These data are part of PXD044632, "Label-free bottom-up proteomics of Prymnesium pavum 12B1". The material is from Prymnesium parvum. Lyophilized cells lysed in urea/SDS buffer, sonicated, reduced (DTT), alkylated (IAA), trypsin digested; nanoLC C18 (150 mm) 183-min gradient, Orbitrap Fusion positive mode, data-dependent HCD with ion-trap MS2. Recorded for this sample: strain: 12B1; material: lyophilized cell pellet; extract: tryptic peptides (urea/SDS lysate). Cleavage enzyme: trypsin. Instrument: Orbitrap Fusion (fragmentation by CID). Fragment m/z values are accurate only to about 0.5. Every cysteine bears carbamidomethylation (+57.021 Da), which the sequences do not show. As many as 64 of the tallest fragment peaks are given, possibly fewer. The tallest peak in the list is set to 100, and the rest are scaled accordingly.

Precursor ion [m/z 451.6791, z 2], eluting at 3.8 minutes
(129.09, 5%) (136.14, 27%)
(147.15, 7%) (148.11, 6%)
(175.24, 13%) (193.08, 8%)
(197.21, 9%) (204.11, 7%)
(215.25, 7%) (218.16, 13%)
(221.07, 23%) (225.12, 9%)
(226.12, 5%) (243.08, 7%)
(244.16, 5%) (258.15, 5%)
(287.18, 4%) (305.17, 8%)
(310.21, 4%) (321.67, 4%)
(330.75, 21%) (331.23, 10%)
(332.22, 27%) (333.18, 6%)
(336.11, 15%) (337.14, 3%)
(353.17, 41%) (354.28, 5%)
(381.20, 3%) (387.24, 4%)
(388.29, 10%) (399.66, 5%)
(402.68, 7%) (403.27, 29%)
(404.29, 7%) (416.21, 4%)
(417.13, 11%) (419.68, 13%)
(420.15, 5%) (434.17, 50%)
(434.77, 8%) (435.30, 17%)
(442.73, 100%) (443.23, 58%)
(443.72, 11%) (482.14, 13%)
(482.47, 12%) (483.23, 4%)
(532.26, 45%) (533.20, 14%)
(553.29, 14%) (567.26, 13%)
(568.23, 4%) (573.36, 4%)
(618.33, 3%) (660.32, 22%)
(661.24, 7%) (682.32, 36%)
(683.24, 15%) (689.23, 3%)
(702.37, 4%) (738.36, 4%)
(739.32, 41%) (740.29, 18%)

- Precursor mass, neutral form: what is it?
  901.344 Da, from (m/z − 1.00728) × 2.

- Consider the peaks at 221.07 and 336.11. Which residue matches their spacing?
  The residue mass of aspartate (D) is 115.03, which matches the gap of 115.04.

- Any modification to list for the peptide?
  Yes - oxidation on M5.

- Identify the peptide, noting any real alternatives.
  {"YGDDM(+15.99)TGK": "99%"}

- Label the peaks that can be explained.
  - 442.73: prec-H2O++
- 739.32: y_7
- 682.32: y_6
- 221.07: b_2
- 740.29: y_7 13C
- 683.24: y_6 13C
- 336.11: b_3
- 567.26: y_5
- 305.17: y_3
- 193.08: a_2
- 204.11: y_2
- 147.15: y_1
- 129.09: y_1-H2O
- 287.18: y_3-H2O
- 568.23: y_5 13C